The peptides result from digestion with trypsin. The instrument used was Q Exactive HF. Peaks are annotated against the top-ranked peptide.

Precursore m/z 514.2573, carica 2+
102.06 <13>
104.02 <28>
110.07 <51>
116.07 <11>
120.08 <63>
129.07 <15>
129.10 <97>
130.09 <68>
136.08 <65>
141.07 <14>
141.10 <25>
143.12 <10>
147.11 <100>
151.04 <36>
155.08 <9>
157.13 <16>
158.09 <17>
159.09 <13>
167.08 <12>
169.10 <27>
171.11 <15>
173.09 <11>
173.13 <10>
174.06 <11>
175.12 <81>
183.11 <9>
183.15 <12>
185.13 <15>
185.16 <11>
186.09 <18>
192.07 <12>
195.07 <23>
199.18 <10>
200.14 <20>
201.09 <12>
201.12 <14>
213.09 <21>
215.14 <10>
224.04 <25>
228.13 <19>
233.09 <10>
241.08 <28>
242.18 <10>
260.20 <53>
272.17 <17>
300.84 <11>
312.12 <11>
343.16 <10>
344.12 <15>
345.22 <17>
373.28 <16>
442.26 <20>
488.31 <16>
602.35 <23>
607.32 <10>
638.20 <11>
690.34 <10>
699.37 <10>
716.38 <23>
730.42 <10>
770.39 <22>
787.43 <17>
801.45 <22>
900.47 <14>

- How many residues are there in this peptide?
  9 residues.

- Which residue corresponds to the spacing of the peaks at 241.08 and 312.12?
  It works out to 71.04, which fits alanine (A) (residue mass 71.04).

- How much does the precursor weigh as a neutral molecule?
  Subtract 1.00728 from the m/z and multiply the result by 2: 1026.500 Da.

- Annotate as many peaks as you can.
  y1 = 147.11, y2 = 260.20, y3 = 373.28, y4 = 488.31, y5 = 602.35, y6 = 716.38, y7 = 787.43, b2 = 241.08, b3 = 312.12, y1-H2O = 129.10, y1-NH3 = 130.09, y2-H2O = 242.18, y6-NH3 = 699.37, b6-NH3 = 638.20, a2 = 213.09, internal NDI = 343.16, internal NND = 344.12, immonium E = 102.06

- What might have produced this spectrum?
  1) [Gln->pyro-Glu]-QEANNDILK: 99%

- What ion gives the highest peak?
  Ion y1 is the peak at m/z 147.11: the last residue (K), charge 1+.